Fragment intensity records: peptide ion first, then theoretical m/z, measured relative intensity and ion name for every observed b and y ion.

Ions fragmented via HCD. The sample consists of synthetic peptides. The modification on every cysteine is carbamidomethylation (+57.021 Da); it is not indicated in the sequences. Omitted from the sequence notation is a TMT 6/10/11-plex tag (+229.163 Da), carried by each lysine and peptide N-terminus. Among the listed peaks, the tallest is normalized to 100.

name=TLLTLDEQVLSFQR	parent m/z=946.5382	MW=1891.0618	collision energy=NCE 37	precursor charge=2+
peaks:
{175.119, 50} y1|{303.178, 10} y2|{331.218, 100} b1|{444.302, 96} b2
{450.246, 11} y3|{537.278, 17} y4|{557.386, 71} b3|{650.362, 16} y5
{658.434, 53} b4|{749.430, 10} y6|{771.518, 25} b5|{877.489, 29} y7
{886.545, 58} b6|{1006.532, 90} y8|{1015.587, 25} b7|{1121.559, 28} y9
{1143.646, 33} b8|{1234.643, 24} y10|{1242.714, 16} b9|{1335.690, 44} y11
{1355.798, 7} b10|{1442.830, 2} b11|{1448.774, 30} y12|{1561.858, 20} y13
END

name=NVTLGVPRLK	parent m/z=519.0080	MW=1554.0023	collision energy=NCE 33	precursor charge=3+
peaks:
{323.234, 3} y3++|{344.213, 34} b1|{371.760, 37} y4++|{376.276, 40} y1
{421.295, 4} y5++|{443.282, 23} b2|{449.805, 13} y6++|{489.360, 57} y2
{506.347, 13} y7++|{533.832, 61} b8++|{544.329, 37} b3|{556.871, 44} y8++
{590.374, 11} b9++|{606.406, 49} y9++|{657.413, 14} b4|{714.435, 100} b5
{742.514, 10} y4|{813.503, 39} b6|{898.604, 7} y6|{1112.735, 3} y8
END

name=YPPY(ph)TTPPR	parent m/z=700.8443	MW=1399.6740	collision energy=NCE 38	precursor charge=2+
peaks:
{175.119, 16} y1|{272.172, 6} y2|{369.224, 39} y3|{393.234, 100} b1
{456.205, 11} y7++|{470.272, 5} y4|{490.286, 4} b2|{504.731, 22} y8++
{571.320, 3} y5|{814.349, 2} y6|{830.369, 2} b4|{911.402, 8} y7
{931.416, 2} b5|{1008.455, 58} y8|{1032.464, 2} b6
END

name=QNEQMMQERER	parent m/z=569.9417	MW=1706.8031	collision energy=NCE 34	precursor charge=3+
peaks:
{175.119, 100} y1|{230.635, 90} y3++|{295.156, 8} y4++|{304.162, 12} y2
{358.229, 19} b1|{424.706, 9} y6++|{472.272, 39} b2|{490.226, 14} y7++
{554.255, 86} y8++|{589.305, 7} y4|{601.314, 84} b3|{618.777, 8} y9++
{675.798, 33} y10++|{702.832, 23} b9++|{717.364, 12} y5|{729.373, 73} b4
{767.353, 100} b10++|{848.404, 9} y6|{860.413, 36} b5|{1248.555, 10} b8
END

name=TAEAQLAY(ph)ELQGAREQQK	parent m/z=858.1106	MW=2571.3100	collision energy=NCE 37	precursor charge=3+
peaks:
{331.218, 65} b1|{376.276, 84} y1|{402.255, 47} b2|{459.272, 9} y5++
{494.790, 14} y6++|{504.334, 33} y2|{523.301, 47} y7++|{531.298, 97} b3
{587.331, 55} y8++|{602.335, 48} b4|{632.393, 28} y3|{643.873, 60} y9++
{708.394, 16} y10++|{730.393, 100} b5|{761.435, 32} y4|{829.909, 10} y11++
{843.477, 67} b6|{865.427, 25} y12++|{906.448, 8} b14++|{914.514, 40} b7
{921.969, 11} y13++|{970.969, 5} b15++|{1021.517, 25} y15++|{1045.595, 17} y7
{1099.028, 5} b17++|{1121.557, 18} y17++|{1157.544, 11} b8|{1286.587, 13} b9
{1399.671, 6} b10
END

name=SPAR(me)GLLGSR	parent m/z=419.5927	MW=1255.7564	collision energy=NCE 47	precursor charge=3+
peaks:
{175.119, 67} y1|{262.151, 5} y2|{317.202, 100} b1|{319.172, 30} y3
{328.208, 8} b4++|{356.719, 13} b5++|{386.743, 1} y7++|{413.261, 9} b6++
{414.255, 8} b2|{422.262, 2} y8++|{432.257, 30} y4|{469.803, 2} b7++
{470.788, 3} y9++|{485.292, 24} b3|{545.341, 8} y5|{602.362, 34} y6
END

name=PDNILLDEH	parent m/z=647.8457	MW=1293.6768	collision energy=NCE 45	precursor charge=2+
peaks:
{156.077, 100} y1|{285.119, 7} y2|{400.146, 4} y3|{442.250, 49} b2
{513.230, 1} y4|{556.293, 81} b3|{669.377, 39} b4|{782.461, 16} b5
{895.545, 3} b6|{1010.572, 8} b7
END

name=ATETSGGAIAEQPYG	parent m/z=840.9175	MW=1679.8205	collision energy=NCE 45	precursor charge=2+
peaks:
{239.103, 47} y2|{301.207, 38} b1|{336.155, 25} y3|{402.255, 23} b2
{531.298, 43} b3|{632.345, 23} b4|{719.377, 18} b5|{776.399, 25} b6
{833.420, 100} b7|{904.457, 77} b8|{1017.541, 10} b9|{1088.578, 5} b10
END

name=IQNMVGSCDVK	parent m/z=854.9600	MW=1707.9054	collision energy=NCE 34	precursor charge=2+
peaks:
{343.254, 47} b1|{376.276, 47} y1|{471.313, 29} b2|{475.344, 100} y2
{585.356, 24} b3|{590.371, 12} y3|{716.396, 35} b4|{750.402, 12} y4
{815.465, 35} b5|{837.434, 12} y5|{872.486, 12} b6|{894.455, 53} y6
{959.518, 6} b7|{993.524, 24} y7|{1124.564, 12} y8|{1234.576, 41} b9
{1238.607, 12} y9|{1333.644, 12} b10|{1366.666, 18} y10
END

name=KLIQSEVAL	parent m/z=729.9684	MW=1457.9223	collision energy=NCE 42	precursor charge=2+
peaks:
{132.102, 8} y1|{203.139, 9} y2|{471.331, 63} b4++|{514.847, 56} b5++
{579.368, 100} b6++|{587.428, 17} b1|{628.903, 11} b7++|{664.421, 3} b8++
{700.512, 10} b2|{813.596, 8} b3|{941.655, 5} b4|{1028.687, 4} b5
{1157.729, 6} b6
END

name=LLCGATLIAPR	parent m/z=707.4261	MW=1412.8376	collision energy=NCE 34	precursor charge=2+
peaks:
{175.119, 31} y1|{272.172, 27} y2|{343.209, 15} y3|{343.254, 92} b1
{456.293, 4} y4|{456.338, 49} b2|{569.377, 10} y5|{616.369, 17} b3
{670.425, 9} y6|{673.390, 7} b4|{741.462, 5} y7|{744.428, 15} b5
{798.483, 32} y8|{845.475, 40} b6|{1071.598, 100} y10|{1142.681, 33} b9
END

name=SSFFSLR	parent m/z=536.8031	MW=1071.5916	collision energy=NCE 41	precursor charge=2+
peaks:
{175.119, 100} y1|{288.203, 8} y2|{317.202, 13} b1|{375.235, 7} y3
{404.234, 30} b2|{522.303, 9} y4|{551.303, 75} b3|{669.372, 7} y5
{698.371, 48} b4|{756.404, 14} y6|{785.403, 37} b5
END

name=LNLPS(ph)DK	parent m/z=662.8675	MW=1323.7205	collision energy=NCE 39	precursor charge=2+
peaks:
{343.254, 46} b1|{376.276, 92} y1|{457.297, 100} b2|{491.303, 11} y2
{570.381, 56} b3
END

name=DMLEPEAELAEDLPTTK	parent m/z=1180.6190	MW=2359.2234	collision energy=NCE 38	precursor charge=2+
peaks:
{345.197, 58} b1|{376.276, 34} y1|{476.238, 64} b2|{477.323, 25} y2
{578.371, 5} y3|{589.322, 60} b3|{675.424, 96} y4|{718.364, 100} b4
{788.508, 36} y5|{815.417, 4} b5|{903.535, 8} y6|{944.460, 13} b6
{1015.497, 7} b7|{1032.578, 7} y7|{1103.615, 6} y8|{1144.539, 11} b8
{1216.699, 3} y9|{1257.623, 4} b9|{1328.661, 2} b10|{1345.741, 2} y10
{1416.778, 2} y11|{1457.703, 1} b11|{1572.730, 5} b12|{1642.874, 3} y13
END